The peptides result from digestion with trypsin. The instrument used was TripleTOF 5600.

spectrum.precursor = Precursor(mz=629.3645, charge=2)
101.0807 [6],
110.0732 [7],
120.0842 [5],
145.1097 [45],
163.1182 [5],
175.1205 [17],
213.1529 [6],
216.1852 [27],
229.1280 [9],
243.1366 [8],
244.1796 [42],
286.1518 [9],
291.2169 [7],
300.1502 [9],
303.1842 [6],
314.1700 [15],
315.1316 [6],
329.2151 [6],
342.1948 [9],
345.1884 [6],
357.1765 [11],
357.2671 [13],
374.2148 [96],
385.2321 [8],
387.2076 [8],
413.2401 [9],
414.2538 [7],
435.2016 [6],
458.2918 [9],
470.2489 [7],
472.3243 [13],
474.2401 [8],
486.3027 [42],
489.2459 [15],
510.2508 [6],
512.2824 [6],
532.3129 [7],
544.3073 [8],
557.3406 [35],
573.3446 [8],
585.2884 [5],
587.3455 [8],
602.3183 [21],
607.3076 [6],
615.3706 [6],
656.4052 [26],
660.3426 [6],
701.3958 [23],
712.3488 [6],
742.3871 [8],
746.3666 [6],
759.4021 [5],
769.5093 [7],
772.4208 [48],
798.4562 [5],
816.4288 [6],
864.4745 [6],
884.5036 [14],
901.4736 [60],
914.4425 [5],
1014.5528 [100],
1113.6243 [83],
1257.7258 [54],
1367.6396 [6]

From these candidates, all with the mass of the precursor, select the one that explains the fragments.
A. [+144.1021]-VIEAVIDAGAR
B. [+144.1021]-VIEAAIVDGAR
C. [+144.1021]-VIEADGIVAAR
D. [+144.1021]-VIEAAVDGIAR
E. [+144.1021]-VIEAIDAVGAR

Candidate A: [+144.1021]-VIEAVIDAGAR.

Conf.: 0.99
What each peak is: 1014.5528 y10+, 374.2148 y4+, 901.4736 y9+, 1257.7258 precursor+, 772.4208 y8+, 145.1097 intact tag, 486.3027 b3+, 244.1796 b1+, 557.3406 b4+, 216.1852 a1+, 656.4052 b5+, 701.3958 y7+, 602.3183 y6+, 175.1205 y1+, 314.1700 internal IEA, 489.2459 y5+, 884.5036 b7+, 357.2671 b2+, 357.1765 internal IDAG, 342.1948 y7-H2O++, 229.1280 y2-NH3+, 286.1518 y3-NH3+, 413.2401 internal IEAV, 769.5093 b6+, 315.1316 internal DAGA, 585.2884 y6-NH3+